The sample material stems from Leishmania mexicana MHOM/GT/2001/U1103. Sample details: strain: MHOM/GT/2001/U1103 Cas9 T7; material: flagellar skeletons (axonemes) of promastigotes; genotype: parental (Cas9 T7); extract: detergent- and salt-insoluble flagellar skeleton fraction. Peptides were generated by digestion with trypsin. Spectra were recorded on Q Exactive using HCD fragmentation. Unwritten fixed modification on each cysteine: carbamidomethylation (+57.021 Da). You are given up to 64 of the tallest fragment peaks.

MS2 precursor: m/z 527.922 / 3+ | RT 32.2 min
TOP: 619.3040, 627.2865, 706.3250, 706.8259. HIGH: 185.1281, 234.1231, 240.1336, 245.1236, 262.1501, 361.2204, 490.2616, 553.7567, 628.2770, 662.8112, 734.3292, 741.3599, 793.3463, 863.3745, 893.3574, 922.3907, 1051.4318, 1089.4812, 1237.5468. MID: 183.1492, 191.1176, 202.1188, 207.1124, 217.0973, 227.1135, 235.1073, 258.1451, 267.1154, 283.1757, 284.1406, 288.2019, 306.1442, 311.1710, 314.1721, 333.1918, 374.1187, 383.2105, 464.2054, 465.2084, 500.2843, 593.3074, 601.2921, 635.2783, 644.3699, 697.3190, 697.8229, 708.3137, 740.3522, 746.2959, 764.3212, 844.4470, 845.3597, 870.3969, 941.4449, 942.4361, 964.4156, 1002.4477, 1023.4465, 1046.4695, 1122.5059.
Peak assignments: y2 = 262.15, y3 = 361.22, y4 = 490.26, y5 = 619.30, y6 = 734.33, y7 = 863.37, y9^2+ = 553.76, y10^2+ = 627.29, y11^2+ = 662.81, y12^2+ = 706.33, b3 = 258.15, y2-17 = 245.12, y5-18 = 601.29, y7-18 = 845.36, y8-17 = 1002.45, y9-17 = 1089.48, y12-18^2+ = 697.32, b3-18 = 240.13, b4-18 = 311.17, int. FS-28 = 207.11, int. FS-18 = 217.10, int. FS = 235.11, int. SAF = 306.14, int. EDE = 374.12, y12-18^2+ M+1 = 697.82, y12^2+ M+1 = 706.83
Proposed sequence: GLSAFSREDEEVSR
Posterior probability: 0.99
Formula: C65H104N20O26
Theoretical neutral mass: 1580.7431 Da
Source protein: Uncharacterized protein (LMXM_25_0715, E9AXE9)
Position in protein: 82-95
Taxon: Leishmania mexicana
Precursor neutral mass: 1580.744 Da